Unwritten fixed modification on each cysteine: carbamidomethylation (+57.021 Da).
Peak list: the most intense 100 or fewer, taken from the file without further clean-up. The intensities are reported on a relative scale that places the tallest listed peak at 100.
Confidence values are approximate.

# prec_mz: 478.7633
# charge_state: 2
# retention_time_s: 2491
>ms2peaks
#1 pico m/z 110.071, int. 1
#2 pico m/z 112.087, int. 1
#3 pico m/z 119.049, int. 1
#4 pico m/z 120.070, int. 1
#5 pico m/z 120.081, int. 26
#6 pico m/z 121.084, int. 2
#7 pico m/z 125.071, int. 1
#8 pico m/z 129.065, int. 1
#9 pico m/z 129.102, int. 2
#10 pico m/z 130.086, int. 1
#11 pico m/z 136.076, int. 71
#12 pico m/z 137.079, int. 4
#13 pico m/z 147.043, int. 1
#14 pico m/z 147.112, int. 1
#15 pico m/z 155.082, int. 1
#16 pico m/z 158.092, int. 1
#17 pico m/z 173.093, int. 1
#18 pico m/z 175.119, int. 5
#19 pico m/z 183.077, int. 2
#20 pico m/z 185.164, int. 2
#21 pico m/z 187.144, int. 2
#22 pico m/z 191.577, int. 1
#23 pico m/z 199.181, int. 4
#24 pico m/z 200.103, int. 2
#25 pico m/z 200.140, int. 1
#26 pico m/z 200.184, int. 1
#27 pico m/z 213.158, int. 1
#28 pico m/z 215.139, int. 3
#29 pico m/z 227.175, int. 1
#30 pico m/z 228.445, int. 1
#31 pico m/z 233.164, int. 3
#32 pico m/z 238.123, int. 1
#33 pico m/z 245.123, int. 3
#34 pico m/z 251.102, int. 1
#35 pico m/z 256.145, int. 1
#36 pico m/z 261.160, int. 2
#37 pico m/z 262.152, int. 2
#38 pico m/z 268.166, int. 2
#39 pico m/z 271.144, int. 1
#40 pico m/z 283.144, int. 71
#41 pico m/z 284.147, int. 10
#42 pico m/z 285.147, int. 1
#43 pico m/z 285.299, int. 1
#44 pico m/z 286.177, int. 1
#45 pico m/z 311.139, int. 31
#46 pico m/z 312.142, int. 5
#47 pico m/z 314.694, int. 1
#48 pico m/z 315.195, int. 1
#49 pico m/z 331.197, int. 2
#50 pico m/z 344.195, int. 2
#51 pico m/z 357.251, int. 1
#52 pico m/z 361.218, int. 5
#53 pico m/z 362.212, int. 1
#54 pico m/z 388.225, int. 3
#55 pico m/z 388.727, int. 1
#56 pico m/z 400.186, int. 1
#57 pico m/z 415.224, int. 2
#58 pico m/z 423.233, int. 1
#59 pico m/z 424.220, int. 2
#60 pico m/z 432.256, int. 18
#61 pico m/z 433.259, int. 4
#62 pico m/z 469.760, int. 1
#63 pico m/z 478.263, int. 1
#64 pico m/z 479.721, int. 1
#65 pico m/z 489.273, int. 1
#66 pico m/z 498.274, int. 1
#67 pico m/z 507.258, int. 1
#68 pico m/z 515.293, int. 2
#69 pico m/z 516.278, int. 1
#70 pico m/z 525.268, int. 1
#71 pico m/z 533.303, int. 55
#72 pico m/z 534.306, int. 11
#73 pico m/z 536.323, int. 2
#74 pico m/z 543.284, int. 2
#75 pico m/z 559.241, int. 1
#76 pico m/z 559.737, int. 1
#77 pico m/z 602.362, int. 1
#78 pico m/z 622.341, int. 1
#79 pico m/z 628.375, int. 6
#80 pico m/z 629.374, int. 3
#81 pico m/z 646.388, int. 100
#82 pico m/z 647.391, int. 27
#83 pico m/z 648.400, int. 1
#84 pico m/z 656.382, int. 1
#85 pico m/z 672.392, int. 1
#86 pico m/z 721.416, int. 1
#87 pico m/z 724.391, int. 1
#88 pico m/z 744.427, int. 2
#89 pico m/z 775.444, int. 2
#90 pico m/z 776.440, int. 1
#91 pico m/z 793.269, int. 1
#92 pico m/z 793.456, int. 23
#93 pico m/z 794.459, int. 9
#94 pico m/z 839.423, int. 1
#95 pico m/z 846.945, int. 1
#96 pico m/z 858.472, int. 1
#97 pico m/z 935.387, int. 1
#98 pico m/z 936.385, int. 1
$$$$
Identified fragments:
112.087: imm. R-NH3
120.081: imm. F
121.084: imm. F iso1
136.076: imm. Y
137.079: imm. Y iso1
155.082: int. TA-H2O
158.092: y1-NH3
173.093: int. TA
175.119: y1
187.144: int. LT-CO
215.139: int. LT
233.164: int. FL-CO
245.123: y2-NH3
261.160: int. FL
262.152: y2
268.166: int. LTA-H2O
283.144: a2
284.147: a2 iso1
286.177: int. LTA
311.139: b2
312.142: b2 iso1
314.694: y6-H2O²⁺
315.195: y6-H2O²⁺ iso1
344.195: y3-NH3
361.218: y3
388.225: y7-H2O²⁺
388.727: y7-H2O²⁺ iso1
424.220: b3
432.256: y4
433.259: y4 iso1
469.760: precursor-H2O²⁺
507.258: b4-H2O
515.293: y5-H2O
516.278: y5-NH3
525.268: b4
533.303: y5
534.306: y5 iso1
628.375: y6-H2O
629.374: y6-H2O iso1
646.388: y6
647.391: y6 iso1
648.400: y6 iso2
775.444: y7-H2O
793.456: y7
794.459: y7 iso1
Proposed peptides:
#1 YFLTAVSR 99%
Chemical formula: C45H69N11O12
Error: -0.7 ppm
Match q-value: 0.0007
Precursor neutral mass: 955.512 Da

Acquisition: The sample was sourced from Rattus norvegicus. The study profiles the proteins in two decellularized rat-derived scaffolds to judge their capacity to induce vascular regeneration as vascular grafts. It compares a decellularized polycaprolactone fiber skeleton reinforced biotube with decellularized thoracic artery using label-free proteomics. The sample: material: decellularized polycaprolactone fiber reinforced biotube. Cleavage enzyme: trypsin. Mass spectrometer Orbitrap Fusion, fragmentation HCD.